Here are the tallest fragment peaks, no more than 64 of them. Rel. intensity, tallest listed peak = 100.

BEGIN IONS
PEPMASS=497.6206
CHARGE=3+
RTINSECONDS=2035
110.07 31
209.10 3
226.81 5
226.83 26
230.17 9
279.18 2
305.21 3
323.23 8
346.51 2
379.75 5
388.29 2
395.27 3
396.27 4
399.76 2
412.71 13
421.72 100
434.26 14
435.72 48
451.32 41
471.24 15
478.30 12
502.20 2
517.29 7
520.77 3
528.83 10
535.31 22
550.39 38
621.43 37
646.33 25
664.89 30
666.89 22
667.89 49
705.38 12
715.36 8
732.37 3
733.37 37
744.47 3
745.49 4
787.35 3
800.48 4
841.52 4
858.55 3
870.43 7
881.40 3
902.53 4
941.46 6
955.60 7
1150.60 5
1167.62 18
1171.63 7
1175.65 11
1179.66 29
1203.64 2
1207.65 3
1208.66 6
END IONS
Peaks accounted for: 451.32 y1; 550.39 y2; 621.43 y3; 379.75 y4 2+; 517.29 b2; 646.33 b3; 733.37 b4; 870.43 b5; 435.72 b5 2+; 941.46 b6; 471.24 b6 2+; 520.77 b7 2+; 715.36 b4-H2O; 705.38 a4; 110.07 H immonium; 305.21 whole tag
Suggested sequence: [+304.2071]-Q[-17.0265]TESHAVK[+304.2071]
ID confidence: 75%
Other candidates: none found
Observed mass: 1489.840 Da

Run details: Proteolysis: trypsin. Analysis was carried out on Orbitrap Fusion Lumos.